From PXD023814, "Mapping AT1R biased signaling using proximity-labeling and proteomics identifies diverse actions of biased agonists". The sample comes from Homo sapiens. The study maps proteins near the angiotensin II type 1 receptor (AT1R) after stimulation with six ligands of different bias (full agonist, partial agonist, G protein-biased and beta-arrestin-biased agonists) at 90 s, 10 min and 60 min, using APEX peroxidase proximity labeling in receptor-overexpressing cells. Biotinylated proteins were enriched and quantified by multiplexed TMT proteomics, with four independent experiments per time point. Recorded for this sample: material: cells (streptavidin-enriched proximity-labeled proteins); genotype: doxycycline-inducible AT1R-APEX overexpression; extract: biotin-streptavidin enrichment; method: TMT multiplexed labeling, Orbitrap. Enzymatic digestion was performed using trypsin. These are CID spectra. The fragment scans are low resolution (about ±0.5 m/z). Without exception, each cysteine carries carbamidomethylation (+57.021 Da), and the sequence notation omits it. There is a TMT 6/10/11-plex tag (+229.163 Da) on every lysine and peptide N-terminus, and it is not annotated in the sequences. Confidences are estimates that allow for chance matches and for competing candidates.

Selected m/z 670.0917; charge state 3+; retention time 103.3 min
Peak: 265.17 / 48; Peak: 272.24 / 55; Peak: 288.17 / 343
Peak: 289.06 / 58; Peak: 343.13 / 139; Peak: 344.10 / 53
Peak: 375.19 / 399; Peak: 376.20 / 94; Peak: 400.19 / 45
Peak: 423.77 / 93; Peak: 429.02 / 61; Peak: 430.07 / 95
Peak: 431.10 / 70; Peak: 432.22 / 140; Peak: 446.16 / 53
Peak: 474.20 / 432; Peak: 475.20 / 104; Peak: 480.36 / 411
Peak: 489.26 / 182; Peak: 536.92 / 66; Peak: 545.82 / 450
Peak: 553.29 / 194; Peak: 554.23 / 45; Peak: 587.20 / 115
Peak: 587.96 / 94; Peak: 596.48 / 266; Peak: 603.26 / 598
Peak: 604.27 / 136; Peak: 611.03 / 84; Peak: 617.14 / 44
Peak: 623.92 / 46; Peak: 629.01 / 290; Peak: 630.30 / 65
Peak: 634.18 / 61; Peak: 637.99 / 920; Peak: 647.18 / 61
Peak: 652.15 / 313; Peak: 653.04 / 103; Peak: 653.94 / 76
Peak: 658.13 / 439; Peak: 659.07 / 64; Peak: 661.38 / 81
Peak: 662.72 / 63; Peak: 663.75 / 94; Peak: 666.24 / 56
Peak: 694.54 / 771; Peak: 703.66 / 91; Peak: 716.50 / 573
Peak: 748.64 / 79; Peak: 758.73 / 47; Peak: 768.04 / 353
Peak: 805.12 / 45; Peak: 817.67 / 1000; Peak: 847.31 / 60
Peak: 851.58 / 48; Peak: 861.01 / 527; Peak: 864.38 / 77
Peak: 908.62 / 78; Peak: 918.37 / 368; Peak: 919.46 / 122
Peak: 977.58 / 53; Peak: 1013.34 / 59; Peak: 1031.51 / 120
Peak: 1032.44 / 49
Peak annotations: 288.17 y2 +LR; 375.19 y3 +S; 474.20 y4 +V; 603.26 y5 +E; 716.50 y6 +L; 918.37 y8 +TT; 1031.51 y9 +L; 343.13 b1 +L; 553.29 b3 +PI; 864.38 b6 +LPT; 977.58 b7 +L; 489.26 b7^2+; 545.82 b8^2+ +L; 596.48 b9^2+ +T; 703.66 b11^2+ +TL; 768.04 b12^2+ +E; 817.67 b13^2+ +V; 861.01 b14^2+ +S; 536.92 b8-H2O^2+; 637.99 b10-H2O^2+; 694.54 b11-H2O^2+; 908.62 b15-H2O^2+; 376.20 y3 isotope; 475.20 y4 isotope; 554.23 b3 isotope; 604.27 y5 isotope; 919.46 y8 isotope; 1032.44 y9 isotope
Top hit: LPILPTLLTTLEVSLR
Confidence: very strong, 99%
Elemental formula: C91[13C]4H167N20[15N]O25; Theoretical neutral mass: 2007.2547 Da; Precursor error: -0.7 ppm; Share of listed intensity explained: 70%; Bonds covered: 11 of 15; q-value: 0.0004; Protein match: Nucleoporin NUP188 (NUP188, Q5SRE5); Protein positions: 1310-1325; Precursor neutral mass: 2007.253 Da; Order not shown by the fragments: P2-I3, L4-T6, L15-R16